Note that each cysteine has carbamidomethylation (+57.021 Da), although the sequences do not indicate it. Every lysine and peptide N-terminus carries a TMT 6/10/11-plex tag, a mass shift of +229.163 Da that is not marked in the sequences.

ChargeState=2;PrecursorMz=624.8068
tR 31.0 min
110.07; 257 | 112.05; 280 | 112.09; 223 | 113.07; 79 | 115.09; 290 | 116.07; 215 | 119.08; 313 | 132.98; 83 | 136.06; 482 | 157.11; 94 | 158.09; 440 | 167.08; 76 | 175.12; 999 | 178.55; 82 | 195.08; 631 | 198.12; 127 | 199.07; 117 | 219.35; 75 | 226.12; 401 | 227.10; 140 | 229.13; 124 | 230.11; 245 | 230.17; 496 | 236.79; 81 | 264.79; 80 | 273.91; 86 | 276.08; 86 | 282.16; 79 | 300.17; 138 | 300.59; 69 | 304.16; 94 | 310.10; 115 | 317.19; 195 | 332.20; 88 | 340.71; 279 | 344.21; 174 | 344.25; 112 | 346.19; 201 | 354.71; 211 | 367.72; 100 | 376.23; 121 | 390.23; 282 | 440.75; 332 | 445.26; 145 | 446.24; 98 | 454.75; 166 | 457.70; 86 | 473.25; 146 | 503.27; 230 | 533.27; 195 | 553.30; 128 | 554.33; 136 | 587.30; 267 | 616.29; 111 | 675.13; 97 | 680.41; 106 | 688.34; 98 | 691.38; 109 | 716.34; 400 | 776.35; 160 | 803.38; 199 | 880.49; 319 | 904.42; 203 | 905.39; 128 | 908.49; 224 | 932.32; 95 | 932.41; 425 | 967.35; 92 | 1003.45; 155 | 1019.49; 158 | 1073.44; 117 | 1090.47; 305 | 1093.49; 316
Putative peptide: NENESEAAR - confident
Error: +3.6 ppm
Share of listed intensity explained: 38%
Backbone bonds with an ion: 8 of 8
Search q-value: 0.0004
Order not fixed by the main ion series: none
Peaks accounted for: immonium R-NH3 (112.09), y1-H2O (157.11), y1-NH3 (158.09), y1 (175.12), y2-NH3 (229.13), tag ion (230.17), y3-NH3 (300.17), y3 (317.19), b1 (344.21), a2 (445.26), y4 (446.24), b2 (473.25), y5 (533.27), b3 (587.30), p-NH3 2+ (616.29), a4 (688.34), b4 (716.34), y7 (776.35), b5 (803.38), a6 (904.42), y8 (905.39), b6 (932.41), b7 (1003.45)

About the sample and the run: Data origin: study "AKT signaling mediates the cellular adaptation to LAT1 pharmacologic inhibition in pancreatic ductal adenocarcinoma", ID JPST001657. The sample material stems from Homo sapiens. The sample: strain: MIA PaCa-2; material: cells. Digested with trypsin. Recorded on Q Exactive.